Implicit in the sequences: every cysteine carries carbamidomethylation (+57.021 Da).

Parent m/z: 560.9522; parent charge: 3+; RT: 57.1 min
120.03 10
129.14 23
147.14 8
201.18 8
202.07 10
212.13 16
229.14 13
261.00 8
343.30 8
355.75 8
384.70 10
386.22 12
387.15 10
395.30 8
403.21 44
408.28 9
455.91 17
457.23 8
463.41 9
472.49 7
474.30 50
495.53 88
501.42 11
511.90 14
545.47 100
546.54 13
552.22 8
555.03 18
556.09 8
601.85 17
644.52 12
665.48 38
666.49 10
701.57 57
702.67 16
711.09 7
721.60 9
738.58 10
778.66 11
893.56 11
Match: MEKFTTLEGVAAPMR
Confidence: very high
Calculated monoisotopic mass: 1679.8375 Da | Error: -1.6 ppm | Bonds covered: 7 of 14 | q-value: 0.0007 | Species: Methylorubrum extorquens | Residues whose order the peaks leave open: M1-E2, K3-T6, L7-E8, P13-R15
Interpreted peaks: y5 (545.47), y7 (701.57), y4 (474.30), y3 (403.21), y7+i (702.67), y5+i (546.54), y6 (644.52), b6 (738.58), immonium F (120.03), y9-18^2 (463.41), y13^2 (711.09), y9^2 (472.49)

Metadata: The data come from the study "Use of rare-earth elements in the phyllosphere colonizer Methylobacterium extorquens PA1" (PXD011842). Taxon: Methylorubrum extorquens PA1. Recorded for this sample: strain: PA1; material: bacterial cells. Peptides were produced with trypsin as the protease. Instrument: Orbitrap Fusion (fragmentation by HCD). The fragment scans are low resolution (about ±0.5 m/z).